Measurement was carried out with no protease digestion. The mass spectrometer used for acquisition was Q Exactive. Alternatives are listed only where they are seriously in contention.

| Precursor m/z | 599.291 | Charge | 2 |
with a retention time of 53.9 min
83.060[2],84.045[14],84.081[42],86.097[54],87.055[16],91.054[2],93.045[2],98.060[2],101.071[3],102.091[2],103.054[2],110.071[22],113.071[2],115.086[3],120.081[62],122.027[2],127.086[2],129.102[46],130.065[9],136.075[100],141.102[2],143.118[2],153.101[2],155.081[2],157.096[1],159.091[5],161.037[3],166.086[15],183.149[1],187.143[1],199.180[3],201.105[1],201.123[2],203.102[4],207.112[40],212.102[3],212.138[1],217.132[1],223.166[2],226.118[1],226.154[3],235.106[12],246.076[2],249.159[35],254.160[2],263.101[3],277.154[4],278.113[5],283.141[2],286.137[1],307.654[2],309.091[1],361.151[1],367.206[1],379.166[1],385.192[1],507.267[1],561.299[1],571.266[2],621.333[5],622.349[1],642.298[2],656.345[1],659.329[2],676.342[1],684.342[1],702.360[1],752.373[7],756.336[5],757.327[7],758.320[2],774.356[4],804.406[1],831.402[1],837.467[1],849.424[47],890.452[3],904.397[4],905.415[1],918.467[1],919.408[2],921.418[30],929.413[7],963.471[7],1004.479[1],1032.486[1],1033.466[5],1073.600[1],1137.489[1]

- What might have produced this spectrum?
  AYNPMARDLF
Assignment confidence: confident, 99%
Close rivals: -

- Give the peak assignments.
  166.09,y1
621.33,y5
752.37,y6
849.42,y7
963.47,y8
235.11,b2
919.41,b8
1032.49,b9
207.11,a2
212.10,internal-NP
278.11,internal-YN
571.27,internal-PMARD
684.34,internal-PMARDL
86.10,L/I immonium
87.06,N immonium
120.08,F immonium
136.08,Y immonium

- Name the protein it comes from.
  Serine/threonine-protein kinase mTOR (MTOR, P42345), residues 1309 to 1318.

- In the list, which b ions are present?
  b2, b8 and b9.

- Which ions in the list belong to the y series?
  y1, y5, y6, y7 and y8.